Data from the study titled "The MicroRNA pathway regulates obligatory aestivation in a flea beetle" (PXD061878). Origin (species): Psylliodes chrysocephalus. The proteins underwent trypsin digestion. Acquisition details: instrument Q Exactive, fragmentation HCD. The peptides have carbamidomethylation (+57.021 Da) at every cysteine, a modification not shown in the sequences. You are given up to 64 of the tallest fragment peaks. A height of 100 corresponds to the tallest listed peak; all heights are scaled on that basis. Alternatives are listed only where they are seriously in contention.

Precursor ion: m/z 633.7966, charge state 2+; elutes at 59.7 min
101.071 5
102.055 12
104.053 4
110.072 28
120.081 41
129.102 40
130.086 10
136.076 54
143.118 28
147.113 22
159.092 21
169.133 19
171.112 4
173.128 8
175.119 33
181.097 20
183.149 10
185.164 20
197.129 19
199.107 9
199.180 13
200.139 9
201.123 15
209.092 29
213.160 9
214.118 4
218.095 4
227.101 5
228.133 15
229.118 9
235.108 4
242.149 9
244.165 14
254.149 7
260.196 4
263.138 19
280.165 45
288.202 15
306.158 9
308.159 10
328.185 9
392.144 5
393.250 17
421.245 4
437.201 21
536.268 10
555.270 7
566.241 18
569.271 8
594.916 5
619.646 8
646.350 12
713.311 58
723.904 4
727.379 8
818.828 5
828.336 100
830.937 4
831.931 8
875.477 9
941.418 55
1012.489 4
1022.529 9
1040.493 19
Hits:
1. EPVLDFEMMR | 0.99
Calculated monoisotopic mass: 1265.5784 Da
Intensity explained: 52%
Bond coverage: 9 of 9
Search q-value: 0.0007
Identified fragments: 102.06 = a1, 104.05 = imm. M, 120.08 = imm. F, 169.13 = int PV-CO, 175.12 = y1, 185.16 = int VL-CO, 197.13 = int PV, 199.11 = a2, 201.12 = int LD-CO, 209.09 = b2-H2O, 213.16 = int VL, 227.10 = b2, 229.12 = int LD, 306.16 = y2, 308.16 = b3-H2O, 328.19 = int VLD, 392.14 = int DFE, 421.25 = b4-H2O, 437.20 = y3, 536.27 = b5-H2O, 566.24 = y4, 569.27 = y9++, 713.31 = y5, 828.34 = y6, 941.42 = y7, 1040.49 = y8